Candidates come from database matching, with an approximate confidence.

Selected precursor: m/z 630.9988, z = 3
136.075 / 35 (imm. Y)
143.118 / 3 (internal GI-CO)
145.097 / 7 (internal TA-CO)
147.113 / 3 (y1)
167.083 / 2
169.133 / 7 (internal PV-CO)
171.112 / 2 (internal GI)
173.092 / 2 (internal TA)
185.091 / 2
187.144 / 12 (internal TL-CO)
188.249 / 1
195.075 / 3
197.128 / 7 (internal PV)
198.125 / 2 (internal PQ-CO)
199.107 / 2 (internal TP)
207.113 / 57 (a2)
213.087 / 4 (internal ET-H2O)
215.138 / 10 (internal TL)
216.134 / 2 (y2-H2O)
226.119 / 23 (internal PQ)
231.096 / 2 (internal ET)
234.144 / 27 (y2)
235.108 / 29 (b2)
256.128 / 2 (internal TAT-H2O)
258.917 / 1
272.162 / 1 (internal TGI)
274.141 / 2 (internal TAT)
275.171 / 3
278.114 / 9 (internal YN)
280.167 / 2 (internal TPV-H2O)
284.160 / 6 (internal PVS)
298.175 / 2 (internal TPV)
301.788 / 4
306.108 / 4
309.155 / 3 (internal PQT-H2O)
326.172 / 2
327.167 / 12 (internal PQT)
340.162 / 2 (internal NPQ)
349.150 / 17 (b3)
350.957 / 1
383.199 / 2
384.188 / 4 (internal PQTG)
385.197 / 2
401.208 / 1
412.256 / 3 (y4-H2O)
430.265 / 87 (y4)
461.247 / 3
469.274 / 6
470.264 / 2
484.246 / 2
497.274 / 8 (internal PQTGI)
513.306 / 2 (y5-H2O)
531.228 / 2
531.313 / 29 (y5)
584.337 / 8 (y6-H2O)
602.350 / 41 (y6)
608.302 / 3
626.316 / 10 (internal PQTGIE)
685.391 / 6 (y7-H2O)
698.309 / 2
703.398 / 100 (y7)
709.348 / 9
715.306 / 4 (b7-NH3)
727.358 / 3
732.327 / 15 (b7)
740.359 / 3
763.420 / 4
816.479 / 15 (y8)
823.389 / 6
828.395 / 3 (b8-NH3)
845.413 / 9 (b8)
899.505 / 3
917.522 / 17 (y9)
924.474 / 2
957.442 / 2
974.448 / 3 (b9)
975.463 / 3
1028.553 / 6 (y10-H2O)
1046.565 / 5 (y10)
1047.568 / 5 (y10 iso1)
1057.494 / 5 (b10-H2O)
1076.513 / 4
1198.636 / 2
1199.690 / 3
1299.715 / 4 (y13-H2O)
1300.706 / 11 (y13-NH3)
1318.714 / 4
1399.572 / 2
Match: AYNPQTGIETLTATPVSK
Probability correct: 0.99
Competing matches: none
Calculated mass: 1889.9735 Da
Precursor mass error: +0.6 ppm
Intensity explained: 88%
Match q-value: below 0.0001
From protein: RNA helicase (SMACR_06726, A0A8S8ZT59)
Position in protein: 343-360
Observed mass: 1889.975 Da

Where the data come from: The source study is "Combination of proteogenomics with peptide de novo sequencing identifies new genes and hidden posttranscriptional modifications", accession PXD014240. The sample originates from Sordaria macrospora. Sample details: strain: R19027 (wild type); genotype: wild type; genome: PRJNA391581; material: mycelium; time: 7 days; medium: BMM liquid medium; method: trypsin digestion, pH 8. The peptides result from digestion with trypsin.